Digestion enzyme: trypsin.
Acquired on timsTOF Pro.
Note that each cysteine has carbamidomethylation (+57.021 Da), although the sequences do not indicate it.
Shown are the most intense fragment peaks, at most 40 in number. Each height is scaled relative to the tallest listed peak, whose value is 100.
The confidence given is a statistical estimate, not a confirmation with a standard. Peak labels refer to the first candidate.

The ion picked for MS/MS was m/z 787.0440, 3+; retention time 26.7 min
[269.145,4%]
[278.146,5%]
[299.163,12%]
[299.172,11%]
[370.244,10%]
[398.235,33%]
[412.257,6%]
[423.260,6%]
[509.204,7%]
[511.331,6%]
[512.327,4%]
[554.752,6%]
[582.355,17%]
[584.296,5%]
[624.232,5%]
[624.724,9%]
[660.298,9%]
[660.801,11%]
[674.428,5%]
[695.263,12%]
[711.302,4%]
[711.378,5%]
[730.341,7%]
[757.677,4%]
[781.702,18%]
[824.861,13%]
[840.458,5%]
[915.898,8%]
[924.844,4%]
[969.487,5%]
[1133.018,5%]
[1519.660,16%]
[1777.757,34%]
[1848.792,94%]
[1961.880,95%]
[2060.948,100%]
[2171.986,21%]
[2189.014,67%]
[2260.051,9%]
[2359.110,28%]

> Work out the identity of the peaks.
2060.948 y19, 1961.880 y18, 1848.792 y17, 2189.014 y20, 1777.757 y16, 398.235 b4, 2359.110 prec, 2171.986 y20-NH3, 582.355 b6, 1519.660 y14, 824.861 y15²⁺, 695.263 y6, 299.172 b3, 660.801 y12²⁺ iso1, 370.244 a4, 660.298 y12²⁺, 2260.051 y21, 915.898 y17-H2O²⁺, 509.204 y4, 730.341 y20³⁺, 412.257 int(AQVI), 511.331 b5, 840.458 b8, 969.487 b9, 624.232 y5

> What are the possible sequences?
* VAQVIAEEEAPDKGNIADCSDK (prob. 0.99)